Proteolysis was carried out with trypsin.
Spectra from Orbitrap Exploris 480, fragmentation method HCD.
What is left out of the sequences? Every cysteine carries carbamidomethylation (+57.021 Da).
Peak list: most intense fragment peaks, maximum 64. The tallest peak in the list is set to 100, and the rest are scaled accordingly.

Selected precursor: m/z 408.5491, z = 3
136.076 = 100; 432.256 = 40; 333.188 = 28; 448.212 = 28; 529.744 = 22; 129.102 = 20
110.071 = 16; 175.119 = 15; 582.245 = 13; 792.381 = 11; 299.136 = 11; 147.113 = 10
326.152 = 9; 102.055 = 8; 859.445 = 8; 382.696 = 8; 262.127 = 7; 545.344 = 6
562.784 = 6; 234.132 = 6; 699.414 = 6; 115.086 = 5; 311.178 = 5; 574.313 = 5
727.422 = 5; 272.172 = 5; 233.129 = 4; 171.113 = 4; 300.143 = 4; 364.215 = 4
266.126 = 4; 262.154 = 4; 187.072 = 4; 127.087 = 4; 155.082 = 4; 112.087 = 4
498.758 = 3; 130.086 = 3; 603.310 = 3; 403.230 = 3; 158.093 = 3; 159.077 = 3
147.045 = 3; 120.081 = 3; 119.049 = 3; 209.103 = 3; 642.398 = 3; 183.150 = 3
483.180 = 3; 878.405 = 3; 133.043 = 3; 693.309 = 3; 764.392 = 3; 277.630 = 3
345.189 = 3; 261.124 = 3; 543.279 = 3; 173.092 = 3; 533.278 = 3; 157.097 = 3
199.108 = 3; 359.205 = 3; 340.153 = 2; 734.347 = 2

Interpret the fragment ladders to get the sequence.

The precursor ion (m/z 408.5491, charge 3+) has a neutral mass of 1222.625 Da.

Reading the y ions from the C-terminus, with water plus a proton (19.018) as the start:
y1 175.119: +156.101 = R
y2 262.154: +87.035 = S
y3 333.188: +71.034 = A
y4 432.256: +99.068 = V
y5 545.344: +113.088 = L/I
y6 642.398: +97.054 = P
y7 699.414: +57.016 = G
y8 859.445: +160.031 = C(+57.02)
Subtract the last y ion from the whole peptide (MH+): 364.19 = residues left unassigned

b ions in order from the N-terminus, measured from a proton (1.007):
b? 157.097: +156.090 = a gap consistent with R, or G + V
b? 582.245: +425.148 = residues left unassigned
b? 792.381: +210.136 = a gap consistent with L/I + P

Across the two ladders, b 157.097 to the complement of y 859.445: 208.10 = a gap consistent with A + H

Putting the steps together: (156.090 Da)(208.10 Da)CGPLVASR. This is not a full sequence. Read L as L or I.

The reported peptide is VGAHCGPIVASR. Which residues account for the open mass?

Gap 156.090 -> VG (156.090)
Gap 208.10 -> AH (208.096)
Its calculated mass is 1222.624 Da, and the precursor gives 1222.625.

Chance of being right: 99%
Peak annotations:
Imm-H 110.07
Imm-R-NH3 112.09
a2 129.10
Imm-C(cam) 133.04
b2 157.10
y1-NH3 158.09
y1 175.12
y2 262.15
internal GAH 266.13
y3 333.19
b7 2+ 340.15
y4 432.26
y9 2+ 498.76
y5 545.34
y11 2+ 562.78
b6 582.25
y6 642.40
y7 699.41
a8 764.39
b8 792.38
y8 859.45